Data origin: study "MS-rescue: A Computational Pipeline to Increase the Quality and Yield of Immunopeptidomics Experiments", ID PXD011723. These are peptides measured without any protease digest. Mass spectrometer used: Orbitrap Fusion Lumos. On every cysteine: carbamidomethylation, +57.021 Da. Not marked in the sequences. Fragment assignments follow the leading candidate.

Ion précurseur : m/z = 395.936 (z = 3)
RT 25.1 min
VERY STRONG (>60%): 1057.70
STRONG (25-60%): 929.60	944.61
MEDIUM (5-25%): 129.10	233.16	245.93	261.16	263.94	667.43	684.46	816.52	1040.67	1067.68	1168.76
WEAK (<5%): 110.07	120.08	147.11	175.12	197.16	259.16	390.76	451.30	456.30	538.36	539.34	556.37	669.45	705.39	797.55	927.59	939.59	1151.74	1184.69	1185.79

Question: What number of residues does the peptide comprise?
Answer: The peptide has 9 residues.

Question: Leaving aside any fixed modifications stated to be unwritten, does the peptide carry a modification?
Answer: No, there is none to report.

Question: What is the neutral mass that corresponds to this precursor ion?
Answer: In daltons, 1184.786, from (m/z − 1.00728) × 3.

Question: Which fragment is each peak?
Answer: [(147.11, "y1 +K"), (684.46, "y5"), (797.55, "y6 +I"), (944.61, "y7 +F"), (1057.70, "y8 +L"), (129.10, "y1-H2O"), (667.43, "y5-NH3"), (390.76, "y6-NH3++"), (927.59, "y7-NH3"), (1040.67, "y8-NH3"), (1185.79, "prec"), (233.16, "LF-CO internal"), (261.16, "LF internal"), (538.36, "PKRR internal"), (120.08, "imm(F)")]

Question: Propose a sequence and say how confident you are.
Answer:
  KLFIPKRRK (85%)
  KLFIKPRRK (15%)

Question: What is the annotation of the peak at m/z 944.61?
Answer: At m/z 944.61: y7, corresponding to the last 7 residues (FIPKRRK), charge 1+.

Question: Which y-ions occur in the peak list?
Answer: y1, y5, y6, y7 and y8.

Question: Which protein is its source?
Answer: Estradiol 17-beta-dehydrogenase 11 (HSD17B11, Q8NBQ5), residues 24 to 32.